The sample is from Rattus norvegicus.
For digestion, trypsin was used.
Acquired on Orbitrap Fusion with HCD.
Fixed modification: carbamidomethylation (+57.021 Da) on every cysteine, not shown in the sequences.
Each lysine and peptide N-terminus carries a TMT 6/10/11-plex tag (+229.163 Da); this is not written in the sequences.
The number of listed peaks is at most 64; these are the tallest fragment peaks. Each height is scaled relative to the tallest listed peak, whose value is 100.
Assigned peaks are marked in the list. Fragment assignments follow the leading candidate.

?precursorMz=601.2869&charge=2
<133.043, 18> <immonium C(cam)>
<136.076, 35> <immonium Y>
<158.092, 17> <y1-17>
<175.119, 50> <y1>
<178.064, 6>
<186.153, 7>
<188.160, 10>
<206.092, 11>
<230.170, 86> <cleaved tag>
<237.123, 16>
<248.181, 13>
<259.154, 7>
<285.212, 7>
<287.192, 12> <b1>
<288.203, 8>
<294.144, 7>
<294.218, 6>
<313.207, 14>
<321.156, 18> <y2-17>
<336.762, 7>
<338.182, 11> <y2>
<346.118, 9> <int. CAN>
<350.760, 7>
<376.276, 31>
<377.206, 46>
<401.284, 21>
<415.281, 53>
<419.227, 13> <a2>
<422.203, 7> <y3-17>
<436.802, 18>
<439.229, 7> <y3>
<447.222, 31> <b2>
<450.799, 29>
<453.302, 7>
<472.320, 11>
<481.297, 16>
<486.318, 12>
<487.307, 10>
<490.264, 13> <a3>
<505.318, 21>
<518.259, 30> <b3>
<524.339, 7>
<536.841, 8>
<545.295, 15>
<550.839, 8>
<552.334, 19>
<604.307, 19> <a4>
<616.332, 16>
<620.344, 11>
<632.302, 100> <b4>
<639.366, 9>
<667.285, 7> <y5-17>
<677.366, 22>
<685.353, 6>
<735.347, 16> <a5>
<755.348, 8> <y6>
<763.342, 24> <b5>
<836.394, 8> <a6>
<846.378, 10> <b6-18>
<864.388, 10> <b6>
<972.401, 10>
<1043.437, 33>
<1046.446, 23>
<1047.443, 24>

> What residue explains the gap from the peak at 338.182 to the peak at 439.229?
The gap equals 101.047 and corresponds to threonine (T), which has a residue mass of 101.048.

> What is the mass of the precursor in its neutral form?
The m/z less the proton mass (1.00728), all multiplied by 2, is 1200.559 Da.

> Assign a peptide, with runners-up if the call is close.
GCANMTYR [99%]

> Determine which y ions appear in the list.
y1, y2, y3 and y6.

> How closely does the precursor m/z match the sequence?
From the calculated m/z, 601.2864, an error of +0.8 ppm follows.

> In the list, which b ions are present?
b1, b2, b3, b4, b5 and b6.

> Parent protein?
Anoctamin (Ano10, A0ABK0LE79), residues 420 to 427.